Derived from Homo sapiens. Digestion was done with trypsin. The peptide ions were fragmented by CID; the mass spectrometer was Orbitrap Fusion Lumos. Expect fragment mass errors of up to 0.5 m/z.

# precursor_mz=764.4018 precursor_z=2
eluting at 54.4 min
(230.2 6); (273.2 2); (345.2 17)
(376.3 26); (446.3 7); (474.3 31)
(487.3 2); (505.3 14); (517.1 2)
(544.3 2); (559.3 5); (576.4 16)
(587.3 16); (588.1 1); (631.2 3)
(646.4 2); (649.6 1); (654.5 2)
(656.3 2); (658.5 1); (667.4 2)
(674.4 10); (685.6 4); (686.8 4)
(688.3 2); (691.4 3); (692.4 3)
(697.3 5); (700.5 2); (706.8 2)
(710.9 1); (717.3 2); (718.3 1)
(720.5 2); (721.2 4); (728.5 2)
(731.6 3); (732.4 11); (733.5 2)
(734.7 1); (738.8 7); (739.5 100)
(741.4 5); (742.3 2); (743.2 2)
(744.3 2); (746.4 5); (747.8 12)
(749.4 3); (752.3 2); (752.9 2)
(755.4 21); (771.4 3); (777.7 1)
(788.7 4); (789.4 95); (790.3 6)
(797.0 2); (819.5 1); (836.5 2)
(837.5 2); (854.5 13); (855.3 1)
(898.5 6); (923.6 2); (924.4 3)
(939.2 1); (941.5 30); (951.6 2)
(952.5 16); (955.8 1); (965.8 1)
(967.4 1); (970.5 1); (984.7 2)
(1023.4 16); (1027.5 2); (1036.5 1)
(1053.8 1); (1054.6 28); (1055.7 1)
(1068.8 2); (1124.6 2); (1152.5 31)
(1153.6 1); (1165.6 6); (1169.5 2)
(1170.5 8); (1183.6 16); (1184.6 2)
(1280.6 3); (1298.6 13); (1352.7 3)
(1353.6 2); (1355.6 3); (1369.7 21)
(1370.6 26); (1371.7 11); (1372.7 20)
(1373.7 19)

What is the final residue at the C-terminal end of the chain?
Lysine, symbol K.

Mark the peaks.
y1 +K(tmt)	376.3
y2 +E	505.3
y3 +A	576.4
y4 +Y	739.5
y5 +D	854.5
y6 +S	941.5
y7 +L	1054.6
y8 +E	1183.6
b1 +(tmt)-D	345.2
b2 +E	474.3
b3 +L	587.3
b4 +S	674.4
b5 +D	789.4
b6 +Y	952.5
b7 +A	1023.4
b8 +E	1152.5
y2-18	487.3
y6-18	923.6
y8-18	1165.6
b4-18	656.3
b5-18	771.4
a2	446.3
precursor-18^2+	755.4
b5 iso1	790.3
y5 iso1	855.3
y7 iso1	1055.7
b8 iso1	1153.6
y8 iso1	1184.6

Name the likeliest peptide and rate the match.
(tmt)-DELSDYAEK(tmt) - secure, 99%

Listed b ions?
b1, b2, b3, b4, b5, b6, b7 and b8.

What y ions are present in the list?
y1, y2, y3, y4, y5, y6, y7 and y8.